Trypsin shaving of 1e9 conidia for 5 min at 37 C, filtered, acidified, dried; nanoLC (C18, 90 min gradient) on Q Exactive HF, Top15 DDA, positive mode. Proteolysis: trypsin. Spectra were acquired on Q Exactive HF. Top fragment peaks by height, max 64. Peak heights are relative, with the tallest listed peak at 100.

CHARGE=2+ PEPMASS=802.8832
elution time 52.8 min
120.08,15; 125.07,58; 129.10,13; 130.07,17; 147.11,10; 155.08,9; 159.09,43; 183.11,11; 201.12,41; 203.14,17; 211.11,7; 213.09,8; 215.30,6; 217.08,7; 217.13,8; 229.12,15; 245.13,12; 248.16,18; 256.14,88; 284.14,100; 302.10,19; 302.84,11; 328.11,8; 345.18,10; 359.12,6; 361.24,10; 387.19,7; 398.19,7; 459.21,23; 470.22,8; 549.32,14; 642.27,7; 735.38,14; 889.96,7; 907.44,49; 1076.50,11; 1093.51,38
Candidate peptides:
- EVPWWGDGESTLTK: 99%
Modified residues: none | Chemical formula: C73H105N17O24 | Calculated mass: 1603.7518 Da | Precursor error: +0.0 ppm | Share of listed intensity explained: 40% | Backbone bonds with an ion: 8 of 13 | Neutral mass: 1603.752 Da | Order not shown by the fragments: E1-V2, P3-W4, G6-D7, G8-E9, S10-T11
Annotation: y1 (147.11); y2 (248.16); y3 (361.24); y5 (549.32); y7 (735.38); y9 (907.44); y10 (1093.51); b2 (229.12); y1-H2O (129.10); b2-H2O (211.11); a2 (201.12); int(DGE) (302.10); int(PWW) (470.22); immonium W (159.09)